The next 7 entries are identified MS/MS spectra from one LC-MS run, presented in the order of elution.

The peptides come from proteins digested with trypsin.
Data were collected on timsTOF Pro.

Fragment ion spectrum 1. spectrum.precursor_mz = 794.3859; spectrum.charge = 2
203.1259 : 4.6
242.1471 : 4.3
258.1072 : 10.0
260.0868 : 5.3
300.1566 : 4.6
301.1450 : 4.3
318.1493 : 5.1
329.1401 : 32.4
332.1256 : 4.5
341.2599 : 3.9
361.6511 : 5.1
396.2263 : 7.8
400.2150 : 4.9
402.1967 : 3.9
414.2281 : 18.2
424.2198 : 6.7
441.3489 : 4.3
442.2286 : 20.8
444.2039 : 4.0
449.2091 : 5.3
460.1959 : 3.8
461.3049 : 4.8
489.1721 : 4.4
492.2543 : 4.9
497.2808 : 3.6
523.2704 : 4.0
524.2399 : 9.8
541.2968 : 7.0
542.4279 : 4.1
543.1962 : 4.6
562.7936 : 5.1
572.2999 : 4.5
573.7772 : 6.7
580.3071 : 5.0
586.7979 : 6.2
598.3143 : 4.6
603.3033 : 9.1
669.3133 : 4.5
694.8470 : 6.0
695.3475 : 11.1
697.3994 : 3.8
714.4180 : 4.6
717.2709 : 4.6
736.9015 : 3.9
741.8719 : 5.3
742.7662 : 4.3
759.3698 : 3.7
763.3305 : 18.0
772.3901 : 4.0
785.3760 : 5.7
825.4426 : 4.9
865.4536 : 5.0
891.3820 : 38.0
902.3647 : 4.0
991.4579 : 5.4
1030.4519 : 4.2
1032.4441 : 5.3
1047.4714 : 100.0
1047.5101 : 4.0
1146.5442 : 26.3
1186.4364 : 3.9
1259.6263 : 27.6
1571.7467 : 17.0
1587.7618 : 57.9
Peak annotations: 603.3033 -> y_4, 763.3305 -> y_5, 891.3820 -> y_6, 1047.4714 -> y_8, 524.2399 -> y_8^2+, 1146.5442 -> y_9, 573.7772 -> y_9^2+, 1259.6263 -> y_10, 258.1072 -> b_3, 329.1401 -> b_4, 442.2286 -> b_5, 541.2968 -> b_6, 598.3143 -> b_7, 697.3994 -> b_8, 825.4426 -> b_9, 449.2091 -> y_3-NH3, 1030.4519 -> y_8-NH3, 424.2198 -> b_5-H2O, 580.3071 -> b_7-H2O, 785.3760 -> parent-H2O^2+, 1587.7618 -> parent, 242.1471 -> internal GAL
Putative IDs:
1. AEGALVGVQC(+57.02)HYQR (secure, 99%)
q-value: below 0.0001

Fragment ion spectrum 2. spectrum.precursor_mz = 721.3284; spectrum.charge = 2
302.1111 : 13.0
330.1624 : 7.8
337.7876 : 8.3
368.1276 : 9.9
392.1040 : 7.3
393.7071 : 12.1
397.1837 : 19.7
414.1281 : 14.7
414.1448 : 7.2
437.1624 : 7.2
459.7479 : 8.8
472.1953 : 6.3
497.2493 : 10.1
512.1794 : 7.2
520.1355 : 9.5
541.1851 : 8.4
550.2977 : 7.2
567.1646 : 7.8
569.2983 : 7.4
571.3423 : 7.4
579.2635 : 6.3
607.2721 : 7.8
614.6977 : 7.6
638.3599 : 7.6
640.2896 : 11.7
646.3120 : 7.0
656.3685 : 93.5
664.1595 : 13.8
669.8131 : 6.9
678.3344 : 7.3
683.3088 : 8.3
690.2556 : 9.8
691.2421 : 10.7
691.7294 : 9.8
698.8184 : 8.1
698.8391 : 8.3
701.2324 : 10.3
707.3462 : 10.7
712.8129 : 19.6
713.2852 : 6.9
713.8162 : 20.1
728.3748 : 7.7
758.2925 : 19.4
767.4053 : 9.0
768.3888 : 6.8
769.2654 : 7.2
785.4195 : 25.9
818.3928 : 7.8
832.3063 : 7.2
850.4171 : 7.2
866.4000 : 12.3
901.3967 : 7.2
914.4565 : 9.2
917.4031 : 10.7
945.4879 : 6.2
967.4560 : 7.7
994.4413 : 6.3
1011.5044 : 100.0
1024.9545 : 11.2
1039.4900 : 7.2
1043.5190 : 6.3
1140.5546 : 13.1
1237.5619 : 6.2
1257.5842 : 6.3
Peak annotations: 656.3685 -> y_6, 785.4195 -> y_7, 914.4565 -> y_8, 1011.5044 -> y_9, 1140.5546 -> y_10, 302.1111 -> b_2, 767.4053 -> y_7-H2O, 768.3888 -> y_7-NH3, 497.2493 -> y_9-H2O^2+, 1237.5619 -> y_11-H2O, 712.8129 -> parent-NH3^2+, 397.1837 -> internal PNGQ
Putative IDs:
1. WDEPEEPNGQIK (probable, 90%)
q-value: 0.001

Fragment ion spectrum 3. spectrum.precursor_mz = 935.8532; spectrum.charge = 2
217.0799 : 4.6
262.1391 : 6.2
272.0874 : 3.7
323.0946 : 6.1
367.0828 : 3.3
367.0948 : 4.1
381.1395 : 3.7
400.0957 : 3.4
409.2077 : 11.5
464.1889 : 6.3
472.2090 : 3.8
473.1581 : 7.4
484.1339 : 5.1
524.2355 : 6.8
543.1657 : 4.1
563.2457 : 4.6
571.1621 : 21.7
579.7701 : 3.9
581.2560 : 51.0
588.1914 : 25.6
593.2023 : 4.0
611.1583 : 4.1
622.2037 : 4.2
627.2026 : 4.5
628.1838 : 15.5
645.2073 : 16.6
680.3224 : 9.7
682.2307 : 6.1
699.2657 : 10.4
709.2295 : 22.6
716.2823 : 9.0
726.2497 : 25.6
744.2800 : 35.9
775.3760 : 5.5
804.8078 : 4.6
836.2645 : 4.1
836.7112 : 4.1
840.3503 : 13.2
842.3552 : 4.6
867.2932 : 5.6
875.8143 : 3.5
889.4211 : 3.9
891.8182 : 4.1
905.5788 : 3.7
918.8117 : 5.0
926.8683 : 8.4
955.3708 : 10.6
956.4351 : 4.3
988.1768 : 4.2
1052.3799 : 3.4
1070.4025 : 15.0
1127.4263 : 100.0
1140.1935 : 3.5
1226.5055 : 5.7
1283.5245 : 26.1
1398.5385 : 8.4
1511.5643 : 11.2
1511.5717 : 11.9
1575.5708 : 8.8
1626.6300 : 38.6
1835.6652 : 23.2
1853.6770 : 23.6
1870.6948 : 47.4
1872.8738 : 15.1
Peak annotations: 262.1391 -> y_2, 409.2077 -> y_3, 524.2355 -> y_4, 581.2560 -> y_5, 680.3224 -> y_6, 840.3503 -> y_7, 955.3708 -> y_8, 1070.4025 -> y_9, 1127.4263 -> y_10, 1226.5055 -> y_11, 1283.5245 -> y_12, 1398.5385 -> y_13, 1626.6300 -> y_15, 473.1581 -> b_4, 588.1914 -> b_5, 645.2073 -> b_6, 744.2800 -> b_7, 563.2457 -> y_5-H2O, 1052.3799 -> y_9-H2O, 804.8078 -> y_15-H2O^2+, 571.1621 -> b_5-NH3, 627.2026 -> b_6-H2O, 628.1838 -> b_6-NH3, 217.0799 -> a_2, 716.2823 -> a_7, 926.8683 -> parent-H2O^2+, 1870.6948 -> parent
Putative IDs:
1. DENNDGVGDDC(+57.02)VGDFDK (secure, 99%)
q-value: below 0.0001

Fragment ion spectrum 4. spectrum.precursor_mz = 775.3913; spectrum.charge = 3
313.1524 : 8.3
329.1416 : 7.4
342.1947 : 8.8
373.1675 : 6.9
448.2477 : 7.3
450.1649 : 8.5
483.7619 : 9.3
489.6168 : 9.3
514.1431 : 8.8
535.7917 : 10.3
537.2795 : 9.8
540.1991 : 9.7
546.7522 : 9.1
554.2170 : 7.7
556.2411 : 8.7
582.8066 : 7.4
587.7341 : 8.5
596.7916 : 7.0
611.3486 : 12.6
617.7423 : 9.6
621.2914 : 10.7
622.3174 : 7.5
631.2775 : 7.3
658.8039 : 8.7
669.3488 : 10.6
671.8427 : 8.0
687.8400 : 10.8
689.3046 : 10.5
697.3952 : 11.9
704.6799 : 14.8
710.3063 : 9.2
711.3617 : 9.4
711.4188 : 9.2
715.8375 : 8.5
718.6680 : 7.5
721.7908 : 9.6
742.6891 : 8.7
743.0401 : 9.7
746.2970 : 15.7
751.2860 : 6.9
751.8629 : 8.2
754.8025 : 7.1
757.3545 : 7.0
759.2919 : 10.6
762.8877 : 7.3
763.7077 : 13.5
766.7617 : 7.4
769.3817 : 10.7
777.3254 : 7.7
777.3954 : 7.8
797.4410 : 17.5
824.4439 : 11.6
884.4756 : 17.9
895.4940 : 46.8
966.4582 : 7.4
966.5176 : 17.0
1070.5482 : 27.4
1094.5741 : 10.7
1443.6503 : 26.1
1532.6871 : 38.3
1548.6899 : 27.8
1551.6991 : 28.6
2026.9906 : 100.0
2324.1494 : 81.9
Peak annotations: 611.3486 -> y_5, 797.4410 -> y_7, 884.4756 -> y_8, 1070.5482 -> y_10, 2026.9906 -> y_19, 711.3617 -> b_7, 824.4439 -> b_8, 895.4940 -> b_9, 966.5176 -> b_10, 1094.5741 -> b_11, 966.4582 -> b_19-H2O^2+, 769.3817 -> parent-H2O^3+, 2324.1494 -> parent
Putative IDs:
1. VPTPTQSIAAQC(+57.02)GESSVHVEVK (probable, 90%)
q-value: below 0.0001

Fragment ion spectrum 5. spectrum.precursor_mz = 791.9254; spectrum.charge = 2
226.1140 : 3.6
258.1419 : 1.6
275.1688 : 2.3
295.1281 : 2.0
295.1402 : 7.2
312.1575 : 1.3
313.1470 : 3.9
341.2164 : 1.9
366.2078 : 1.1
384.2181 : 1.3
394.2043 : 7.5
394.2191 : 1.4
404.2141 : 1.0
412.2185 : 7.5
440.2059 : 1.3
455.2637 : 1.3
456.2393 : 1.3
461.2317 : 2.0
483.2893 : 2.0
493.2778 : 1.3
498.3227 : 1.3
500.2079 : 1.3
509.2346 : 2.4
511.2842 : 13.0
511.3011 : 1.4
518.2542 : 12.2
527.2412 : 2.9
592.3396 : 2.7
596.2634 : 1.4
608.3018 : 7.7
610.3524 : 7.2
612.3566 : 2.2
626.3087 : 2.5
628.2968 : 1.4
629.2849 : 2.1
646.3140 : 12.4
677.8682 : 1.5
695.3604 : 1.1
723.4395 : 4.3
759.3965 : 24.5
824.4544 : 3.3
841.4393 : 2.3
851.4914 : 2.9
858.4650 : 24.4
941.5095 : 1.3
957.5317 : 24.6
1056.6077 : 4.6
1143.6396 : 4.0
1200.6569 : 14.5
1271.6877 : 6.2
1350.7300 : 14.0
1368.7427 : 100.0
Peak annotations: 275.1688 -> y_2, 404.2141 -> y_3, 461.2317 -> y_4, 518.2542 -> y_5, 646.3140 -> y_6, 759.3965 -> y_7, 858.4650 -> y_8, 957.5317 -> y_9, 1056.6077 -> y_10, 1143.6396 -> y_11, 1200.6569 -> y_12, 1271.6877 -> y_13, 1368.7427 -> y_14, 312.1575 -> b_3, 440.2059 -> b_5, 527.2412 -> b_6, 626.3087 -> b_7, 824.4544 -> b_9, 258.1419 -> y_2-NH3, 628.2968 -> y_6-H2O, 629.2849 -> y_6-NH3, 841.4393 -> y_8-NH3, 1350.7300 -> y_14-H2O, 509.2346 -> b_6-H2O, 608.3018 -> b_7-H2O, 412.2185 -> a_5, 313.1470 -> internal PAGS, 341.2164 -> internal VLQ, 511.2842 -> internal PAGSVV
Putative IDs:
1. DVPAGSVVVLQGGEQK (secure, 99%)
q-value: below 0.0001

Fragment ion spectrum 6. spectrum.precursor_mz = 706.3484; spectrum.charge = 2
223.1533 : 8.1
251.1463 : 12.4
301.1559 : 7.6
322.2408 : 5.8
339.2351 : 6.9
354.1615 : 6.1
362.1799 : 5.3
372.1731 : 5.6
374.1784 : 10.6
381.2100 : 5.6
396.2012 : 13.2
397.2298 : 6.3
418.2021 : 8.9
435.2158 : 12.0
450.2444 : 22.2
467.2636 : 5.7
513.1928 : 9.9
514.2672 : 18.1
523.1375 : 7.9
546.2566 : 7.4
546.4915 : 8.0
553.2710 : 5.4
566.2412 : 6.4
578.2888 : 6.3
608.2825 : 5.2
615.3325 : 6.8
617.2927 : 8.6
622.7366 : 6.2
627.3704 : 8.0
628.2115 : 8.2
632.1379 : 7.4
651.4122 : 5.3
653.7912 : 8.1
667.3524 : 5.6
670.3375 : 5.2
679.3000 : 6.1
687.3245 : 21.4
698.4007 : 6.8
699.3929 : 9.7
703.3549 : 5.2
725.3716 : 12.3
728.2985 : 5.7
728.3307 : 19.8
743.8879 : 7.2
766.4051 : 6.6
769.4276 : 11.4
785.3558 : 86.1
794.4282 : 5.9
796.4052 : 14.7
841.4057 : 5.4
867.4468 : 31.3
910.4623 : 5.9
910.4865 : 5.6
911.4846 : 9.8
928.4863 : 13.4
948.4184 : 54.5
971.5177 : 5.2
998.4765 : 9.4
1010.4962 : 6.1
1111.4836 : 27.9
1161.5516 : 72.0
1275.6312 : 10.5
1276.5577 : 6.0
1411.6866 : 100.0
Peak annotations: 450.2444 -> y_4, 725.3716 -> y_6, 796.4052 -> y_7, 867.4468 -> y_8, 998.4765 -> y_9, 1161.5516 -> y_10, 251.1463 -> b_2, 687.3245 -> b_6, 362.1799 -> y_3-NH3, 396.2012 -> b_3-H2O, 223.1533 -> a_2, 1411.6866 -> parent
Putative IDs:
1. HIYMAAFQAGFR (secure, 99%)
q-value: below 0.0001

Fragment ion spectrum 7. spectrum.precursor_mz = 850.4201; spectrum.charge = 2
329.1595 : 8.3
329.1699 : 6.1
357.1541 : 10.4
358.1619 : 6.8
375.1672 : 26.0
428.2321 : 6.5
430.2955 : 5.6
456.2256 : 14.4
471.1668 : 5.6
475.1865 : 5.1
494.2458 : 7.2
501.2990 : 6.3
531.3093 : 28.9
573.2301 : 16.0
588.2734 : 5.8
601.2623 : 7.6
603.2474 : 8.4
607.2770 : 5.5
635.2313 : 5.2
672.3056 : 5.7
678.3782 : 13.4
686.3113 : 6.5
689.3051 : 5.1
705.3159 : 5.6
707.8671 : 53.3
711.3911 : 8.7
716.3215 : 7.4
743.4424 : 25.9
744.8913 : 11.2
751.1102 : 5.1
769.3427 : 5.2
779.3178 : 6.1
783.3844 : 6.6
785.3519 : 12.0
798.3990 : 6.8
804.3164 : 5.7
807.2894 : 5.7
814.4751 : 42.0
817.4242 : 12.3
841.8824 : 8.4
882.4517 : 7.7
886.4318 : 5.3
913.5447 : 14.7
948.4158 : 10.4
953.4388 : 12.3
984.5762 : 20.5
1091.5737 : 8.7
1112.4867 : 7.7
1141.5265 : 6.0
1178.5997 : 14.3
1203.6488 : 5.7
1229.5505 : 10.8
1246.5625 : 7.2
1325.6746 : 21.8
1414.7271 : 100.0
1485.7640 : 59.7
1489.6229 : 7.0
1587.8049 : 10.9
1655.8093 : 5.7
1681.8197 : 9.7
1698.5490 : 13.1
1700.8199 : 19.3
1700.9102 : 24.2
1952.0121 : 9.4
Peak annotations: 531.3093 -> y_5, 678.3782 -> y_6, 1091.5737 -> y_10, 1178.5997 -> y_11, 1325.6746 -> y_12, 375.1672 -> b_3, 357.1541 -> b_3-H2O
Putative IDs:
1. M(+15.99)NIFSGNLEFPSISK (probable, 90%)
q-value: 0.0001